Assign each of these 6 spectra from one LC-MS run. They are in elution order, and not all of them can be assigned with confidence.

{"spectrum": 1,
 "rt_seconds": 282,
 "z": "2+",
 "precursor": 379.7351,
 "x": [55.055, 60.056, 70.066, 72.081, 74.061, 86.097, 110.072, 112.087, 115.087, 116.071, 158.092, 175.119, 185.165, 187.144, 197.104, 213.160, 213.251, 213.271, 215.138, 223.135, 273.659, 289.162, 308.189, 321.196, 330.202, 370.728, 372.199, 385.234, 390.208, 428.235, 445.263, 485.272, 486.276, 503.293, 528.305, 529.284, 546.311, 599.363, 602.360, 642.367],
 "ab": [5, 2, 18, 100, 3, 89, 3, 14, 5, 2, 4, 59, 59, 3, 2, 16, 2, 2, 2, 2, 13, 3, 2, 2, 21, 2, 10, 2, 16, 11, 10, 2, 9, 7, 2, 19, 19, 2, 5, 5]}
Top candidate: VLTGGRR
Reliability: leaning, 70%
Close rivals: nothing close
Fragment annotation:
- 175.119: y1
- 445.263: y4
- 223.135: y4(2+)
- 546.311: y5
- 273.659: y5(2+)
- 330.202: y6(2+)
- 213.160: b2
- 158.092: y1-NH3
- 428.235: y4-NH3
- 528.305: y5-H2O
- 529.284: y5-NH3
- 642.367: y6-NH3
- 321.196: y6-H2O(2+)
- 185.165: a2
- 370.728: p-H2O(2+)
- 187.144: internal LT-CO
- 215.138: internal LT
- 372.199: internal TGGR
- 72.081: imm(V)
- 74.061: imm(T)
- 86.097: imm(L/I)
- 112.087: imm(R-NH3)

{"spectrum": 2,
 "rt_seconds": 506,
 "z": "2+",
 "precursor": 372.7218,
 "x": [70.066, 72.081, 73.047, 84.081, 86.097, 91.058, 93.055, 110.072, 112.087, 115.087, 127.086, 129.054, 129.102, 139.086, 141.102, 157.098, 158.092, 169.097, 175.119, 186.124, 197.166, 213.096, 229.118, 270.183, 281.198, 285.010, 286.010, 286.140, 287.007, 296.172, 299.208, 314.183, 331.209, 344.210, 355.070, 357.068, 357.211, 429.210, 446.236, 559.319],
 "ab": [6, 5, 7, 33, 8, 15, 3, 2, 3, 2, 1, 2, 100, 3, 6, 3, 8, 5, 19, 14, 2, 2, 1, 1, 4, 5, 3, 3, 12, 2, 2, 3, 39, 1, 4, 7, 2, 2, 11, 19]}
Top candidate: GKLDGVR
Reliability: fairly confident, 90%
Close rivals: nothing close
Fragment annotation:
- 175.119: y1
- 331.209: y3
- 446.236: y4
- 559.319: y5
- 344.210: y6(2+)
- 186.124: b2
- 299.208: b3
- 158.092: y1-NH3
- 314.183: y3-NH3
- 429.210: y4-NH3
- 169.097: b2-NH3
- 281.198: b3-H2O
- 286.140: internal LDG
- 357.211: internal KLD
- 72.081: imm(V)
- 84.081: imm(K-NH3)
- 86.097: imm(L/I)
- 112.087: imm(R-NH3)

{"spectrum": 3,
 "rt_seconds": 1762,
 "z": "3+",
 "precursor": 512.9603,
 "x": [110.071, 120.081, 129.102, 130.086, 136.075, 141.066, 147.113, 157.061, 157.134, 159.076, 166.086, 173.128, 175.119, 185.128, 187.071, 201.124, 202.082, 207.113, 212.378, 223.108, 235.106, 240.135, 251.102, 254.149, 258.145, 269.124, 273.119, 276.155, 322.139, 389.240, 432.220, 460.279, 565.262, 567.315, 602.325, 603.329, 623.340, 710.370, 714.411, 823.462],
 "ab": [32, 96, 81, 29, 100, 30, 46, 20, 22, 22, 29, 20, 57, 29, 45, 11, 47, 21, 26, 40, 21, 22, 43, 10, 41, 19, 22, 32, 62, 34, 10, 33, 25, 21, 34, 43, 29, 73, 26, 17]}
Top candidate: unassigned

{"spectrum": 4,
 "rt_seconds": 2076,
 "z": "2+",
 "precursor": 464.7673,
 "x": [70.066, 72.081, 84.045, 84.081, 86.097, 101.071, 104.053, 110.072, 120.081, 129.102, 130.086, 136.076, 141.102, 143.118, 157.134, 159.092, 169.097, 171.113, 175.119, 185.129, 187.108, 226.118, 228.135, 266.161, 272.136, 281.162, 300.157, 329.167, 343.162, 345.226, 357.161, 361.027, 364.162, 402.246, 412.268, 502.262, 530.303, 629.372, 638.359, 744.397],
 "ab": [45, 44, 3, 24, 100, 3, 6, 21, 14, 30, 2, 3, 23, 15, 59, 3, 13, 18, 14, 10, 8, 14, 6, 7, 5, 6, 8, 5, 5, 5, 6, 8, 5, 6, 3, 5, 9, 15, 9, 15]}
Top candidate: AIDVQINR
Reliability: leaning, 65%
Close rivals: nothing close
Fragment annotation:
- 175.119: y1
- 402.246: y3
- 530.303: y4
- 629.372: y5
- 744.397: y6
- 185.129: b2
- 300.157: b3
- 272.136: y2-NH3
- 157.134: a2
- 228.135: internal VQ
- 343.162: internal DVQ
- 72.081: imm(V)
- 84.045: imm(Q-NH3)
- 86.097: imm(L/I)
- 101.071: imm(Q)

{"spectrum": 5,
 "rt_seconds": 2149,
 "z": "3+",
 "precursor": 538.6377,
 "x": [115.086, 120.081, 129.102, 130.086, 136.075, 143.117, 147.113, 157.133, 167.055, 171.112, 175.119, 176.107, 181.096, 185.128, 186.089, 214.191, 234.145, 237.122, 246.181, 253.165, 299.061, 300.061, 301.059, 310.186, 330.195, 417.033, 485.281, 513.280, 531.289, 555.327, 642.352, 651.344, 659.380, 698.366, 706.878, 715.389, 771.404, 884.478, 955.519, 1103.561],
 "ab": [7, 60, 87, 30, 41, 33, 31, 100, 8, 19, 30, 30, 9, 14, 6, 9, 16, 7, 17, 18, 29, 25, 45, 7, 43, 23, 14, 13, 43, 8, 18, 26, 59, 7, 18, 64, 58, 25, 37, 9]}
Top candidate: ALGLRVETDLRNEK
Reliability: fairly confident, 85%
Close rivals: nothing close
Fragment annotation:
- 147.113: y1
- 659.380: y5
- 330.195: y5(2+)
- 1103.561: y9
- 715.389: y12(2+)
- 185.128: b2
- 955.519: b9
- 129.102: y1-H2O
- 130.086: y1-NH3
- 642.352: y5-NH3
- 706.878: y12-NH3(2+)
- 157.133: a2
- 513.280: internal LRNE

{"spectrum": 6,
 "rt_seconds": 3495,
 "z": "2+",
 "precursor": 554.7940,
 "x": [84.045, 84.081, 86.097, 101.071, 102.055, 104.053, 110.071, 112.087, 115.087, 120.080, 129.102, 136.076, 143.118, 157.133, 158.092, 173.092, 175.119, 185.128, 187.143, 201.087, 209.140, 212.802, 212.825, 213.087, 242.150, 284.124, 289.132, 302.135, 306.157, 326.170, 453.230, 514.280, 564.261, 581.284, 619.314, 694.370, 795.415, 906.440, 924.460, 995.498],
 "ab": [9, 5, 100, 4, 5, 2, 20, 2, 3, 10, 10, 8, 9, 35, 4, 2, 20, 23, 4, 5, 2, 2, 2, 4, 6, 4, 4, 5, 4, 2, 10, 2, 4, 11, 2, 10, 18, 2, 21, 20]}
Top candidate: not identified

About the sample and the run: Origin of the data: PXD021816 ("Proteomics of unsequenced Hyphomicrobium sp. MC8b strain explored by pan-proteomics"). Material from Hyphomicrobium sp. MC8b was analysed. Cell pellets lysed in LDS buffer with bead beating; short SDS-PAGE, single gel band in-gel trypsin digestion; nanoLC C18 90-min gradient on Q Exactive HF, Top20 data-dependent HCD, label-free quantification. Sample details: strain: MC8b; material: cells; medium: mineral minimal medium; time: exponential phase; genome: PRJEB40967. Proteins were subjected to digestion with trypsin. The peptides were measured on Q Exactive HF.